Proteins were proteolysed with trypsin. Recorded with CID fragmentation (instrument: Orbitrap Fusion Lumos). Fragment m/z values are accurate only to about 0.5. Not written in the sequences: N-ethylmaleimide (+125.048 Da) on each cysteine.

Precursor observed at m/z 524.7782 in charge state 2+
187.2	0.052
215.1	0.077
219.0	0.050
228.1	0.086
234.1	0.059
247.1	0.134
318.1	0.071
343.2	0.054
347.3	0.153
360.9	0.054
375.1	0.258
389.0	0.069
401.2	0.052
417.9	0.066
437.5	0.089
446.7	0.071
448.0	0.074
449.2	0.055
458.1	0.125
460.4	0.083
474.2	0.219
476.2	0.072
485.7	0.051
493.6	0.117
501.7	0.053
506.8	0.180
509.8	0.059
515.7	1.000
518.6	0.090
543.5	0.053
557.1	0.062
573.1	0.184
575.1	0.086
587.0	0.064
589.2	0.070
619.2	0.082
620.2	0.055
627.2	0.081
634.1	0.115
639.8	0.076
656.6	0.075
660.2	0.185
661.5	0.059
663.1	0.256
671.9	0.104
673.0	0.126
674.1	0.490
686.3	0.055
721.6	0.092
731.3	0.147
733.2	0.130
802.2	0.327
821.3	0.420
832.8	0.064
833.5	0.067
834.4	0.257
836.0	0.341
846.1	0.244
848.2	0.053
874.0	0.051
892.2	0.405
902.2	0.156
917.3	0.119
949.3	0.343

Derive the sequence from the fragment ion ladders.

In neutral form, the 2+ precursor at m/z 524.7782 has a mass of 1047.542 Da.

y series | from C-terminus | start H2O + H+ (19.018):
y ion 474.2: +455.2 = a stretch of undetermined residues
y ion 573.1: +98.9 = V
y ion 674.1: +101.0 = T
y ion 821.3: +147.2 = F
y ion 892.2: +70.9 = A
y ion 949.3: +57.1 = G
Remaining mass between the last y ion and MH+: 99.2 = V

b ions in order from the N-terminus, measured from a proton (1.007):
b ion 228.1: +227.1 = a mass that would fit A + R, or K/Q + V, or L/I + N
b ion 476.2: +248.1 = a mass that would fit F + T, or M(+15.99) + T
b ion 575.1: +98.9 = V
b ion 902.2: +327.1 = a mass that would fit C(+125.05) + V
MH+ less water exceeds the last b ion by 128.3, corresponding to K/Q

Sequence with mass gaps: VGAFTV(327.1 Da)(K/Q).

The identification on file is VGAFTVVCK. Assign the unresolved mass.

- VC(+125.05): calculated 327.125, observed 327.1
Peptide mass: 1047.542 Da (calculated).

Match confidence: firm
Identified fragments: 228.1 b3 | 375.1 b4 or y2 | 446.7 y7^2+ | 458.1 b5-H2O | 474.2 y3 | 476.2 b5 | 515.7 p-H2O^2+ | 557.1 b6-H2O | 573.1 y4 | 575.1 b6 | 674.1 y5 | 821.3 y6 | 892.2 y7 | 902.2 b8 | 949.3 y8